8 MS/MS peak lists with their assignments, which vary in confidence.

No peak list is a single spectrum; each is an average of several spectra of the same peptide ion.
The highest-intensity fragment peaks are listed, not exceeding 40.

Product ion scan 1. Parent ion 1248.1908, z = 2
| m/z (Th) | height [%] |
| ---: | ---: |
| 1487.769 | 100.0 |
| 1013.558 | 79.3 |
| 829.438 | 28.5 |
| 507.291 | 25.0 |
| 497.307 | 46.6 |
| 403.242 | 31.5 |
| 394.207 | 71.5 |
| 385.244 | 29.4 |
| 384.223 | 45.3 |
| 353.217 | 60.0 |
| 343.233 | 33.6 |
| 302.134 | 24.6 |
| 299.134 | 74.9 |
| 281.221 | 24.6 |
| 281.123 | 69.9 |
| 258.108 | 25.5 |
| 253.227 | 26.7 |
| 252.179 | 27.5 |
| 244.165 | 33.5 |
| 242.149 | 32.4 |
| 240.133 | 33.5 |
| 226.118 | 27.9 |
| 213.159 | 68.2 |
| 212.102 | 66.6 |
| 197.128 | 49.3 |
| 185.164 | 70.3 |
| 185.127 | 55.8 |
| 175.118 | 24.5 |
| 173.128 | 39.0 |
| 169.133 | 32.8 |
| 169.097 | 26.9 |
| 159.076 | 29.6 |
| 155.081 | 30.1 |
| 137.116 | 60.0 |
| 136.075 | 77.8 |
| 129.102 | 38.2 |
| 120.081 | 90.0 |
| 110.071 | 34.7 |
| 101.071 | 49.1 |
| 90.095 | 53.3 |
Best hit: IVTGIPGGSILPVYDALSQSTQIR(+10.01)
Certainty: 60%
Fragment annotation: Imm-Q 101.071 | Imm-Y 136.075 | y1 185.127 | a2 185.164 | int. PGG 212.102 | b2 213.159 | int. PGGS 299.134 | b4-H2O 353.217 | y7 829.438 | y9 1013.558 | y13 1487.769

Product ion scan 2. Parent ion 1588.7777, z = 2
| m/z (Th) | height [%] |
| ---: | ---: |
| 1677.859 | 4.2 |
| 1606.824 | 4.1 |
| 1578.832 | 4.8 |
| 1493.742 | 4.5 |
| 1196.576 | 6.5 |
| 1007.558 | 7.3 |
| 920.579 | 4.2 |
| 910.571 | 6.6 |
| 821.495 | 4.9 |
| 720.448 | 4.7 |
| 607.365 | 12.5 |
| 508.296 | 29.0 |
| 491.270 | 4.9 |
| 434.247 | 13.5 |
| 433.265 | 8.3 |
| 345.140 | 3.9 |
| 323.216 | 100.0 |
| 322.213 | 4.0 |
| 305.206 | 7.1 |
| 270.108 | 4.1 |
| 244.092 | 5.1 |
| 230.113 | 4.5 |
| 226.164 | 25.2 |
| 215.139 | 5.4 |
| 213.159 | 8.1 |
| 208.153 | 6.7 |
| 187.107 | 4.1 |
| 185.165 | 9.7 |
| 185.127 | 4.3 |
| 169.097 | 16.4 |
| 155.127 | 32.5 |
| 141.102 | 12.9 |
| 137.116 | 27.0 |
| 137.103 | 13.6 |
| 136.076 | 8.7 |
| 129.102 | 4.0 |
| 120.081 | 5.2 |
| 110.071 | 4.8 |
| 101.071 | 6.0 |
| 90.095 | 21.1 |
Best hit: VLEN(+0.98)AEGDRTTPSIIAYTQ(+0.98)DGETLVGQPAK(+0.98)
Certainty: 20%
Alternative assignments: VLEN(+0.98)AEGDRTTPSIIAYTQDGETLVGQ(+0.98)PAK(+0.98) (15%); VLENAEGDRTTPSIIAYTQ(+0.98)DGETLVGQ(+0.98)PAK(+0.98) (15%)
The peaks do not settle the modification site.
Fragment annotation, taking the likeliest candidate: Imm-Q 101.071 | Imm-Y 136.076 | a2 185.165 | b2 213.159

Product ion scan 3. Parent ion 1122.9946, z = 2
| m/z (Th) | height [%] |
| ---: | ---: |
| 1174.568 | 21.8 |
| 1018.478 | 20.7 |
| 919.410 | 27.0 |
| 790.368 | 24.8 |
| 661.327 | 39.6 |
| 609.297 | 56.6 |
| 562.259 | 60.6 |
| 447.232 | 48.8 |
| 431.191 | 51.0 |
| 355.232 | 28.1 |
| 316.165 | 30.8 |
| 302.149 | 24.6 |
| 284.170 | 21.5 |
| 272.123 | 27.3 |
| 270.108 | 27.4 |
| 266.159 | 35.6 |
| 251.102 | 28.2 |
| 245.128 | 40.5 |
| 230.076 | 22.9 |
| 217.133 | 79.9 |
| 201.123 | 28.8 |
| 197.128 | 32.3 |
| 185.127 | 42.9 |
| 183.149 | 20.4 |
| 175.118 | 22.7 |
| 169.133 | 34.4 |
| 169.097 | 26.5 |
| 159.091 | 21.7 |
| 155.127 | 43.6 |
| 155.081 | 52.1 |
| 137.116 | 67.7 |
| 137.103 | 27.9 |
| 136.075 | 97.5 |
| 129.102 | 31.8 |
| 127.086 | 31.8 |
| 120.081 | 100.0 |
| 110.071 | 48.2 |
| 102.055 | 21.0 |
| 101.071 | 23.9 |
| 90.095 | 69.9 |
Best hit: VNDGPFADFN(+0.98)GVVEEVDYEK(+0.98)
Certainty: 50%
Alternative assignments: VN(+0.98)DGPFADFNGVVEEVDYEK(+0.98) (10%)
The peaks do not settle the modification site.
Fragment annotation, taking the likeliest candidate: Imm-E 102.055 | Imm-F 120.081 | Imm-Y 136.075

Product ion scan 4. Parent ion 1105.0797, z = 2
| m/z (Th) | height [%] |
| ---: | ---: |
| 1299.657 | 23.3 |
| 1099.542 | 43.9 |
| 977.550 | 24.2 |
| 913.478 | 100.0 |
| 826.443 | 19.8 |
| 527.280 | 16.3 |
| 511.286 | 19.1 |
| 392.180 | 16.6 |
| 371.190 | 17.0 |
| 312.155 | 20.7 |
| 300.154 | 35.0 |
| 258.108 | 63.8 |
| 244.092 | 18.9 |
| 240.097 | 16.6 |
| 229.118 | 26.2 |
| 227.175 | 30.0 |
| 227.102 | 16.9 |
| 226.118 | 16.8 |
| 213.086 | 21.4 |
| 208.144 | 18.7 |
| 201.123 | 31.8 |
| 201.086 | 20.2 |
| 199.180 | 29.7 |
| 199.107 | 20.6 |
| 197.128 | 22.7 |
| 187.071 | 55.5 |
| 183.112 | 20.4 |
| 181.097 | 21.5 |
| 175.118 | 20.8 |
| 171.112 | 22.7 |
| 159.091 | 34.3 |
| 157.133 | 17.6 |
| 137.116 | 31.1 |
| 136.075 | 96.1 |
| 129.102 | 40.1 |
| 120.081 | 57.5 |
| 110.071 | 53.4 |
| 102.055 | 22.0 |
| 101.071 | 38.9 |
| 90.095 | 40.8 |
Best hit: GEAIGVIAAQSIGEPGTQLTMR(+10.01)
Certainty: 90%
PTMs: a heavy SILAC label on R22 | Backbone bonds with an ion: 7 of 21 | Organism: Escherichia coli | Residues the ladder does not order: G1-E2, G5-V6, I7-Q10, S11-I12, G13-E14, P15-R22
Fragment annotation: Imm-Q 101.071 | Imm-E 102.055 | b2 187.071 | b3-H2O 240.097 | b3 258.108 | int. IGE 300.154 | b4 371.190 | b6 527.280 | y8 913.478 | y10 1099.542 | y12 1299.657

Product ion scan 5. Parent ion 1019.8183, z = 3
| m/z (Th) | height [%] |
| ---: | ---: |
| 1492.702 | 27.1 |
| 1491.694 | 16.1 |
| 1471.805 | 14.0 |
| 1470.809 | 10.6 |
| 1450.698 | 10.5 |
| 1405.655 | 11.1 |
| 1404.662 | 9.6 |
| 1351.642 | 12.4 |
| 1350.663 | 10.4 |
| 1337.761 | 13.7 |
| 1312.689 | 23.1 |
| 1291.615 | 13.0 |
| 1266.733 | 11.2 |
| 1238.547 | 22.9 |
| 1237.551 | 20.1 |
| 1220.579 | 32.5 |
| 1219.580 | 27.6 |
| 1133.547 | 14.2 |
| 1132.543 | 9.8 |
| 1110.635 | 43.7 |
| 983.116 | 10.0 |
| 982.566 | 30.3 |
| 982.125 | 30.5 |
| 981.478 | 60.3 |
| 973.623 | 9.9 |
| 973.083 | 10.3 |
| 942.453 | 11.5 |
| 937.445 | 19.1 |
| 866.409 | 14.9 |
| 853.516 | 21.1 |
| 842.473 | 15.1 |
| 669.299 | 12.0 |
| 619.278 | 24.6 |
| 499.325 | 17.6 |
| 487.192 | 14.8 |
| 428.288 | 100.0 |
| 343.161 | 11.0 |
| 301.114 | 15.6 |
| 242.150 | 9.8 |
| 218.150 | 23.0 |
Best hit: GANFDK(+71.04)YAGQDIVSNASC(+57.02)TTNC(+57.02)LAPLAK
Certainty: 60%
Fragment annotation: y2 218.150 | int. GQD 301.114 | y4 428.288 | b5-H2O 487.192 | y5 499.325 | b11 1238.547 | b12 1351.642 | b13 1450.698

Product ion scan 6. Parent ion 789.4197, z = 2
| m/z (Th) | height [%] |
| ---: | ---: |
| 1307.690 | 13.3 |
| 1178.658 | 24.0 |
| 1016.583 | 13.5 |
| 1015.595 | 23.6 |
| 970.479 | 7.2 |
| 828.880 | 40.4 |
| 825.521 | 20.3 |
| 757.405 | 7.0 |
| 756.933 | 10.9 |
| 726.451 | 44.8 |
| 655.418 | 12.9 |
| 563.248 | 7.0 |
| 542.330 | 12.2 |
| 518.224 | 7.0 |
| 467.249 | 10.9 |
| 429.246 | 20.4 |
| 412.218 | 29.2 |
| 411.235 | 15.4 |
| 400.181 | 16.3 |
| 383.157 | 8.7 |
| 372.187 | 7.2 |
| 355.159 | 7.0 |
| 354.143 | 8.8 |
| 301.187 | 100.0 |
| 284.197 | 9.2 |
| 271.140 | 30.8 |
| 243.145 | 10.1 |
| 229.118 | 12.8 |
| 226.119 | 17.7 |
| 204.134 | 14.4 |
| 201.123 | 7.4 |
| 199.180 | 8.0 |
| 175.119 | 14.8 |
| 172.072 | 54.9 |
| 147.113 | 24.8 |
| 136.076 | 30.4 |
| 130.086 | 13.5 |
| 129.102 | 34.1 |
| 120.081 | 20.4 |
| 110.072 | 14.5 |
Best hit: GNVEYW(+3.99)VALIQPGK
Certainty: 99%
PTMs: oxidation to kynurenine on W6 | Backbone bonds with an ion: 12 of 13 | Organism: Escherichia coli | Residues the ladder does not order: G1-N2
Fragment annotation: y1-H2O 129.102 | y1-NH3 130.086 | Imm-Y 136.076 | y1 147.113 | b2 172.072 | int. VE-CO 201.123 | y2 204.134 | int. QP 226.119 | int. VE 229.118 | a3 243.145 | b3 271.140 | int. VAL 284.197 | y3 301.187 | int. YW(+3.99) 354.143 | a4 372.187 | b4-NH3 383.157 | b4 400.181 | y4-H2O 411.235 | y4-NH3 412.218 | y4 429.246 | y5 542.330 | b5 563.248 | y6 655.418 | y7 726.451 | y8 825.521 | y9 1015.595 | y9 13C 1016.583 | y10 1178.658 | y11 1307.690

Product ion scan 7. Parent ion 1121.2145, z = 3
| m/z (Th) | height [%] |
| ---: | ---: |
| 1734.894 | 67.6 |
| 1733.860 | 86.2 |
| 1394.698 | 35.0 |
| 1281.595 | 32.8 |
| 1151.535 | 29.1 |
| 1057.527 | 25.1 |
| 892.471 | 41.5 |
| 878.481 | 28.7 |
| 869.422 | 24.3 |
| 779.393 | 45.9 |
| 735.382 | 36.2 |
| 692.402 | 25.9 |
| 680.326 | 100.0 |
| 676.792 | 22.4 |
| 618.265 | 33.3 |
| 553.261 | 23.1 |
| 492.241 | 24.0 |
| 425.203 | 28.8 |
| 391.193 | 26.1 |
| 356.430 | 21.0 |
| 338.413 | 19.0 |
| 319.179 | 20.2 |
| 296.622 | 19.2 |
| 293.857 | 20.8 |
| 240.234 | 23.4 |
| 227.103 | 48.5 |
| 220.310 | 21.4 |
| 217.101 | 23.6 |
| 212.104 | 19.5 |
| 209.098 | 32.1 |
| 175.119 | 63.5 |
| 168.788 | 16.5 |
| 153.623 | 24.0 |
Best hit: C(+57.02)WPLTGAVESNAQTLPEIIEEMLVSTTSER
Certainty: 90%
PTMs: carbamidomethylation on C1 | Backbone bonds with an ion: 9 of 29 | Organism: Escherichia coli | Residues the ladder does not order: C1-L15, P16-I18, E20-M22, S25-T26, S28-E29
Fragment annotation: y1 175.119 | int. PE 227.103 | y3 391.193 | y4 492.241 | y6 680.326 | y7 779.393 | y8 892.471 | y11 1281.595 | y12 1394.698 | y15 1733.860

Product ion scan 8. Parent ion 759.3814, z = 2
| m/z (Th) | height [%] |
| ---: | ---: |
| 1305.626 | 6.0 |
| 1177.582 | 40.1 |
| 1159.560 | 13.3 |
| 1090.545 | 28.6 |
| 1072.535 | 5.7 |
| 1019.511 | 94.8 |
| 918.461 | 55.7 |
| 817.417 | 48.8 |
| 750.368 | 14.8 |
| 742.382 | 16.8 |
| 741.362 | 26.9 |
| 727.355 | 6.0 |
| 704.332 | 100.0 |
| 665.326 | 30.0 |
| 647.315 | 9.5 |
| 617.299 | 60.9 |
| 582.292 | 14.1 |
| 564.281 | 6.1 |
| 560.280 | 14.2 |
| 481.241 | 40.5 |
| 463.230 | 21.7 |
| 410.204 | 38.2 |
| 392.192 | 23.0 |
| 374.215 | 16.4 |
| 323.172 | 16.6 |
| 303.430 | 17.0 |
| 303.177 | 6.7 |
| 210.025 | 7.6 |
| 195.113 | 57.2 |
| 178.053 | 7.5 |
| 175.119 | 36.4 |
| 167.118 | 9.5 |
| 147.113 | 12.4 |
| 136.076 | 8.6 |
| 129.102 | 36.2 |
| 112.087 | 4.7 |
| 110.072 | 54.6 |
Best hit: (+42.01)-LGQSATTLSGGEAQR
Certainty: 99%
PTMs: acetylation on the N-terminus | Backbone bonds with an ion: 12 of 14 | Organism: Escherichia coli | Residues the ladder does not order: L1-G2, G11-E12
Fragment annotation: Imm-R-NH3 112.087 | y1 175.119 | b2-H2O 195.113 | y2 303.177 | b3-H2O 323.172 | y3 374.215 | b4-H2O 410.204 | b5-H2O 481.241 | y5 560.280 | b6-H2O 582.292 | y6 617.299 | y7 704.332 | precursor-H2O++ 750.368 | y8 817.417 | y9 918.461 | y10 1019.511 | y11-H2O 1072.535 | y11 1090.545 | y12-H2O 1159.560 | y12 1177.582 | y13 1305.626

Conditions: The sample is from Escherichia coli. Method used for fragmentation: HCD.